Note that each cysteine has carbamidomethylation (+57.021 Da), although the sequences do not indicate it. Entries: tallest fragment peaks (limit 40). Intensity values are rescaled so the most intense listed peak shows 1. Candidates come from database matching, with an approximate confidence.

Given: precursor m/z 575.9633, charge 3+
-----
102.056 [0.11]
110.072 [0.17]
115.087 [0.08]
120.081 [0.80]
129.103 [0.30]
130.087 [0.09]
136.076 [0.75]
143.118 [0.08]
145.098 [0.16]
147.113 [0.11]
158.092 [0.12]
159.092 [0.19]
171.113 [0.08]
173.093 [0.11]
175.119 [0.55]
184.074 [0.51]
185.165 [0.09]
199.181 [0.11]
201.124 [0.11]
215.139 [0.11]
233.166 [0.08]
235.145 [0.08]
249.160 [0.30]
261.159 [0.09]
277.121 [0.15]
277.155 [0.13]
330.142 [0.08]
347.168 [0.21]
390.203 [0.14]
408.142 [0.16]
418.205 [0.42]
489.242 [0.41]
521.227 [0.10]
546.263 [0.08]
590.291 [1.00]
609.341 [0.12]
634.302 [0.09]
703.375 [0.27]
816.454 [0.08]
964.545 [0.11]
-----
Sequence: LYEDLFELITAAGDR
Confidence: 99%
Modified residues: none; Molecular formula: C78H120N18O26; Species: Neurospora crassa; Observed mass: 1724.868 Da; Order not fixed by the main ion series: L1-Y2, E3-D4, L5-E7, G13-D14
Fragment matches: 102.056: Imm-E, 120.081: Imm-F, 136.076: Imm-Y, 145.098: TA-CO internal, 158.092: y1-NH3, 173.093: TA internal, 175.119: y1, 215.139: IT internal, 233.166: LF-CO internal, 249.160: a2, 261.159: LF internal, 277.121: FE internal, 277.155: b2, 330.142: y3-NH3, 347.168: y3, 390.203: LFE internal, 408.142: YED internal, 418.205: y4, 489.242: y5, 521.227: b4, 590.291: y6, 703.375: y7, 816.454: y8

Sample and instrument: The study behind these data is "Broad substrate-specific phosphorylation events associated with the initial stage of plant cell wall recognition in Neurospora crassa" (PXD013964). Taxonomy: Neurospora crassa. Conditions of this sample: strain: FGSC 2489; genotype: wild type; medium: Vogel's salts, pre-grown on 2% sucrose; treatment: D-xylose; dose: 2 mM; time: 2 minute. Enzymatic digestion was performed using trypsin. The mass spectrometer used for acquisition was Q Exactive.